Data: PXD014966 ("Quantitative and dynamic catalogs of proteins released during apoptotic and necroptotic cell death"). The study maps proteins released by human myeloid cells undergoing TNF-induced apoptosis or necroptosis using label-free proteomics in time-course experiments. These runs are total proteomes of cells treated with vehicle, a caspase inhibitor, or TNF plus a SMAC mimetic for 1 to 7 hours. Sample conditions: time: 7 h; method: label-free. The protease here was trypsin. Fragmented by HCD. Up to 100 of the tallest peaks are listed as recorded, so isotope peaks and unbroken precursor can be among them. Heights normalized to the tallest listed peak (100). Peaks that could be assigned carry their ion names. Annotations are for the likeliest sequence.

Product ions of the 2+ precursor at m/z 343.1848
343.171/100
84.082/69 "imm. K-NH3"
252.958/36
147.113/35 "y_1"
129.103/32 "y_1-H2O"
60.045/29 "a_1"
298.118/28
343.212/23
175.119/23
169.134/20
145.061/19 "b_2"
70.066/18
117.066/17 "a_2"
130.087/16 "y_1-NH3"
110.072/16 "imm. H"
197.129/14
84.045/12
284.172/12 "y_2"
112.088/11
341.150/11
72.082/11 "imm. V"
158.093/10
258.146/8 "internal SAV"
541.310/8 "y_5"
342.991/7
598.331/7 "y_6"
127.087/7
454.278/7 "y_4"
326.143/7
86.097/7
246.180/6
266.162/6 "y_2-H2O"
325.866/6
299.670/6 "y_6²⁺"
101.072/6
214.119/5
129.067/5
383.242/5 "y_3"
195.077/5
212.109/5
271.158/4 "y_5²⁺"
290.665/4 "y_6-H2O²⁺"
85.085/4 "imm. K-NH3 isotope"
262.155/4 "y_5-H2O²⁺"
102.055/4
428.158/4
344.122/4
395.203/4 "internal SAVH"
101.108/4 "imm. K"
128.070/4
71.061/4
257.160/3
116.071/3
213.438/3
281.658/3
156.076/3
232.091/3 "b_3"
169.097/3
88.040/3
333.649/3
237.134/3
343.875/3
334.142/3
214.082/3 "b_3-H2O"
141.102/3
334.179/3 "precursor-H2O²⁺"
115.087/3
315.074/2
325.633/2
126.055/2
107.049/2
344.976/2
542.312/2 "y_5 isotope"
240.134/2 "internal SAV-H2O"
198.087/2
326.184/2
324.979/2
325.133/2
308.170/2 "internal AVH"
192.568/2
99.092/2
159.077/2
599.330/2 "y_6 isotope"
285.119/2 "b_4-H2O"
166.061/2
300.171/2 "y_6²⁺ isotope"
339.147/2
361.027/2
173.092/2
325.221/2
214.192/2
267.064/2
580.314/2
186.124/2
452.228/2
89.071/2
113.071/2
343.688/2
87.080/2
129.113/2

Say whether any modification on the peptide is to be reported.
Negative.

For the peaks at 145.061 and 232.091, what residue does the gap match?
The gap amounts to 87.030; the matching residue is serine (S) at residue mass 87.032.

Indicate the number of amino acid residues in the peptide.
Its length is 7 residues.

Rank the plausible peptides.
SGSAVHK, 99%

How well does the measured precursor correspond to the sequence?
Error -0.6 ppm vs. calculated m/z 343.1850.

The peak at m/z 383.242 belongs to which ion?
m/z 383.242, ion y_3, the last 3 residues (VHK), charge 1+.

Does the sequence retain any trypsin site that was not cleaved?
Missed sites: 0.